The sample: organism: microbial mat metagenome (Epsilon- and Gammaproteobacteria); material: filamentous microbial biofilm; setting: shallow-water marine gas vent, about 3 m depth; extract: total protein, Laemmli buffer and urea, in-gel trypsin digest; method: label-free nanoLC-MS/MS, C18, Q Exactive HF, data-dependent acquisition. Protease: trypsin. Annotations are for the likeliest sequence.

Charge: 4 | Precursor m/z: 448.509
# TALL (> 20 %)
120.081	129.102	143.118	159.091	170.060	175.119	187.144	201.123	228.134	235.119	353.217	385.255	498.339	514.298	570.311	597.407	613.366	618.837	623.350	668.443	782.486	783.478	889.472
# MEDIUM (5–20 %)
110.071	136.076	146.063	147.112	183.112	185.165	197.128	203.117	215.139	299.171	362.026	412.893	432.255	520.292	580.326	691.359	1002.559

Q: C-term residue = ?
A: Arginine (R)

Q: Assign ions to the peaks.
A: 110.071 is imm. H | 175.119 is y1 | 187.144 is a2 | 197.128 is b2-H2O | 215.139 is b2 | 412.893 is y10^3 | 432.255 is y3 | 570.311 is y9^2 | 618.837 is y10^2 | 889.472 is y7 | 1002.559 is y8

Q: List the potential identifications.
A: TIQIVPHITNEIKER
Confidence in the match: very strong, 99%